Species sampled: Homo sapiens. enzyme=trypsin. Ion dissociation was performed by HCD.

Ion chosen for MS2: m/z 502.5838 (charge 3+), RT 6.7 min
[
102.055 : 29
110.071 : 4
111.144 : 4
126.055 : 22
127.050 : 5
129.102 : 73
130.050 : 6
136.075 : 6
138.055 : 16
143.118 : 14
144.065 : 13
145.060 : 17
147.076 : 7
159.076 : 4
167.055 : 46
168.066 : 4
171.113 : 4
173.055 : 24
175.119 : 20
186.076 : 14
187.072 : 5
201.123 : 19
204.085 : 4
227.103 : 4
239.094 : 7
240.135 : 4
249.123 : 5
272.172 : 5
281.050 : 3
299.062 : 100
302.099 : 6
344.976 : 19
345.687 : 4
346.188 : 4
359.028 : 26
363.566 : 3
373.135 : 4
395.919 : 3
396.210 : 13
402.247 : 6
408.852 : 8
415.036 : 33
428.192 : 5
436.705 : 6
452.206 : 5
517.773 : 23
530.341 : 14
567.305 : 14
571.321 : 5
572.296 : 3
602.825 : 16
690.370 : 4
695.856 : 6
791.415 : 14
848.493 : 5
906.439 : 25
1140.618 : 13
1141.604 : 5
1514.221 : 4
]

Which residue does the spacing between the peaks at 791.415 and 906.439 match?
For a gap of 115.024, the match is aspartate (D), with residue mass 115.027.

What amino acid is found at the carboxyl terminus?
The residue is arginine (R).

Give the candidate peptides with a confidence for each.
DGEAVKDTC[Carbamidomethyl]KNLR
How sure: 0.99

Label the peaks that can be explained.
102.055 -> E immonium; 145.060 -> a2; 173.055 -> b2; 175.119 -> y1; 302.099 -> b3; 345.687 -> y5²⁺; 373.135 -> b4; 396.210 -> y6²⁺; 402.247 -> y3; 517.773 -> y8²⁺; 530.341 -> y4; 567.305 -> y9²⁺; 602.825 -> y10²⁺; 690.370 -> y5; 695.856 -> y12²⁺; 791.415 -> y6; 906.439 -> y7

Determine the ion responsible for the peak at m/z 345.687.
m/z 345.687 is labelled y5²⁺, which refers to the last 5 residues (CKNLR), charge 2+.

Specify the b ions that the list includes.
b2, b3 and b4.

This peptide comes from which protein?
Defensin beta 118 (DEFB118, Q96PH6), residues 40 to 52.

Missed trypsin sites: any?
Missed sites: 2, after K6 and K10.